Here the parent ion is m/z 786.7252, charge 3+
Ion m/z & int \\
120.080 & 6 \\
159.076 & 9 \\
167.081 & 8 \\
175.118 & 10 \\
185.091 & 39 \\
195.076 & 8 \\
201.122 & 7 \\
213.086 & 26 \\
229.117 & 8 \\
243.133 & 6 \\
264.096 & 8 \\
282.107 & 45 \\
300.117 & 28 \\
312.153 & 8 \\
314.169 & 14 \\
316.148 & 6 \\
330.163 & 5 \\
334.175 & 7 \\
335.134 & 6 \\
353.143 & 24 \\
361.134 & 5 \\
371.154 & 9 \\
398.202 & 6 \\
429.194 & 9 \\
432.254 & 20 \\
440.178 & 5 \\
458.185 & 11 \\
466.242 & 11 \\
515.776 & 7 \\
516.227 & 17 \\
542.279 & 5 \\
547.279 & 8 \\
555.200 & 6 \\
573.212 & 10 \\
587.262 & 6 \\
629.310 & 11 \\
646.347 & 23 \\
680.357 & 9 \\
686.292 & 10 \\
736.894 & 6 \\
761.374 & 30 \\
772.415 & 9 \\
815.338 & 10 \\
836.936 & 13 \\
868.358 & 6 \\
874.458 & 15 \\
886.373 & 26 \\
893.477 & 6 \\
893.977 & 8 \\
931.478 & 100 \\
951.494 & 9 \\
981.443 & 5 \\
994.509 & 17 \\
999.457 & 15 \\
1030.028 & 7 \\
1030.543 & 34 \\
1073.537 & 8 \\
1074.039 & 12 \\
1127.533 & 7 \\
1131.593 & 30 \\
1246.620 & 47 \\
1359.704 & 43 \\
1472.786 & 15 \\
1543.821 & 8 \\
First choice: DPSASDIEAILDTVGIDVDKER
Match probability: 0.98
Modified residues: none | Elemental formula: C99H164N26O40 | Calculated mass: 2357.1598 Da | Share of listed intensity explained: 90% | Cleavages seen: 19 of 21 | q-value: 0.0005 | Observed mass: 2357.154 Da
Assignments: y8 at 931.478, y11 at 1246.620, b3-H2O at 282.107, y12 at 1359.704, a2 at 185.091, y9 at 1030.543, y10 at 1131.593, y6 at 761.374, b3 at 300.117, b9 at 886.373, b2 at 213.086, b4-H2O at 353.143, y5 at 646.347, y3 at 432.254, y18^2 at 994.509, y13 at 1472.786, y7 at 874.458, b10 at 999.457, int. IEA at 314.169, y15^2 at 836.936, y20^2 iso1 at 1074.039, b5 at 458.185, y8^2 at 466.242, b7 at 686.292, b8 at 815.338, y1 at 175.118, b6 at 573.212, y14^2 at 772.415, int. SA at 159.076, y12^2 at 680.357, b4 at 371.154, int. DIEA at 429.194, int. DI at 229.117, y4 at 547.279, int. LDT-H2O at 312.153, y14 at 1543.821, y20^2 at 1073.537, y16^2 iso1 at 893.977, b2-H2O at 195.076, int. TV at 201.122, y19^2 at 1030.028, y9^2 at 515.776, y13^2 at 736.894, y16^2 at 893.477, int. IE at 243.133, b9-H2O at 868.358, b6-H2O at 555.200, int. SDI at 316.148, int. SASD at 361.134, b10-H2O at 981.443, int. LDT at 330.163, b5-H2O at 440.178

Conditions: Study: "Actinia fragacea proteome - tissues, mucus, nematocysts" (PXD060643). Taxonomy: Actinia fragacea. Sample details: extract: SDT buffer protein extract, trypsin digest. Proteolytic enzyme: trypsin. These are HCD spectra acquired on Q Exactive HF.